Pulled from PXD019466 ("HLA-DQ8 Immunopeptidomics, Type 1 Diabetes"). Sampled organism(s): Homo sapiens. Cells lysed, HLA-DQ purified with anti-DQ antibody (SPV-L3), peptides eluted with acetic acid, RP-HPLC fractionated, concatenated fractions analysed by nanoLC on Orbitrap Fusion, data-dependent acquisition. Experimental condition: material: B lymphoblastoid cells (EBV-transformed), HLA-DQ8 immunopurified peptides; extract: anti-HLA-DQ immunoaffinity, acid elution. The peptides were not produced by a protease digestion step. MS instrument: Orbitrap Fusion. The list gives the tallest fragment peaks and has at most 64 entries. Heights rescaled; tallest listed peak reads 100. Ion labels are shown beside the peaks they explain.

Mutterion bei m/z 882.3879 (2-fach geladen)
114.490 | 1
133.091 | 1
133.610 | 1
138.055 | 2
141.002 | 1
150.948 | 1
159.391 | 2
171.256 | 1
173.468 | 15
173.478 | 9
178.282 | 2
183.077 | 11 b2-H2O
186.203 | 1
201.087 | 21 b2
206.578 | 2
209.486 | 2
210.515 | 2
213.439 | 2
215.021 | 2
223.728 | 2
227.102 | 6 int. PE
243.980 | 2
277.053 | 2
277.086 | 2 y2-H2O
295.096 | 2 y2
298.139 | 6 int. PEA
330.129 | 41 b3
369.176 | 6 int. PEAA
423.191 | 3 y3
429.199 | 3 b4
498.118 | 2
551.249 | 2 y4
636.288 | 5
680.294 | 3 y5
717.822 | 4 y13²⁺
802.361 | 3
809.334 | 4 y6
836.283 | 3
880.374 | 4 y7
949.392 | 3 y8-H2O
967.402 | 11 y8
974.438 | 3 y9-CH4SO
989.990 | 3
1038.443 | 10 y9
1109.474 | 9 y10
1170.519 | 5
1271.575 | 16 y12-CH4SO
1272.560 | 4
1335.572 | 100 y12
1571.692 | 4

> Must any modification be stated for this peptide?
Yes, the following: acetylation on the N-terminus and oxidation on M16.

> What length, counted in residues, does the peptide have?
16 residues in total.

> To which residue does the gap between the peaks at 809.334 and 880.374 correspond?
Gap of 71.040 observed, consistent with residue mass 71.037 for alanine (A).

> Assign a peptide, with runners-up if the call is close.
(ac)-SAEVPEAASAEEQKEM(ox) (99%)

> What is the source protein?
cAMP-regulated phosphoprotein 19 (ARPP19, P56211), residues 2 to 17.

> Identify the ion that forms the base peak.
m/z 1335.572 is labelled y12, which refers to the last 12 residues (PEAASAEEQKEM), charge 1+.